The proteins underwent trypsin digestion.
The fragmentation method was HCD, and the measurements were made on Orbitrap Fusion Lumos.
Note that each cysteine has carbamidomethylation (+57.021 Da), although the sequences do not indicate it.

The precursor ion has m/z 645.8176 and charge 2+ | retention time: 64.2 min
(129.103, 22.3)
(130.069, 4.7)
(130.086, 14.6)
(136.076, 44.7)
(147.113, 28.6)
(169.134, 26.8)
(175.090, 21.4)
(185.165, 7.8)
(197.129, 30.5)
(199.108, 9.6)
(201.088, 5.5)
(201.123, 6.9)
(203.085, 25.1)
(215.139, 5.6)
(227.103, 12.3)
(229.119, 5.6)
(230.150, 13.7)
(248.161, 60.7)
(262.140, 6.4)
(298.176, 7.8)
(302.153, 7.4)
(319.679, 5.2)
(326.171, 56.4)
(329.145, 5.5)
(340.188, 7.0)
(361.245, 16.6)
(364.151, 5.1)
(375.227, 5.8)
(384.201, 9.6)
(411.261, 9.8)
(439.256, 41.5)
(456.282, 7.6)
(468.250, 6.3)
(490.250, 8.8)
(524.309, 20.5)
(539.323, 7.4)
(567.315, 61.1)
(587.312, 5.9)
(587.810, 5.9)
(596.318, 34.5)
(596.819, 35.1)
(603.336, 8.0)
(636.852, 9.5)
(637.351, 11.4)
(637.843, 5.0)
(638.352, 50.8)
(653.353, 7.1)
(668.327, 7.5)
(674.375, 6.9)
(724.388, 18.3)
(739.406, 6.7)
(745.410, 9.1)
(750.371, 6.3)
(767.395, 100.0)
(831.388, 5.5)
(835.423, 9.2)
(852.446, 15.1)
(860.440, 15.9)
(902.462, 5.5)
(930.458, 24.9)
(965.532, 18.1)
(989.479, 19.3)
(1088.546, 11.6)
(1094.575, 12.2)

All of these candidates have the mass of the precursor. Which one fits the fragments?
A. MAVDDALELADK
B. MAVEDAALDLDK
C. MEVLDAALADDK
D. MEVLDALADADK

B, which is MAVEDAALDLDK. Matched b and y ion counts: 6 for A, 12 for B, 2 for C and 2 for D.

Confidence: 99%
Peak assignments: 147.113 is y(1) +K | 262.140 is y(2) +D | 375.227 is y(3) +L | 490.250 is y(4) +D | 603.336 is y(5) +L | 674.375 is y(6) +A | 745.410 is y(7) +A | 860.440 is y(8) +D | 989.479 is y(9) +E | 1088.546 is y(10) +V | 203.085 is b(2) +MA | 302.153 is b(3) +V | 129.103 is y(1)-H2O | 130.086 is y(1)-NH3 | 175.090 is a(2)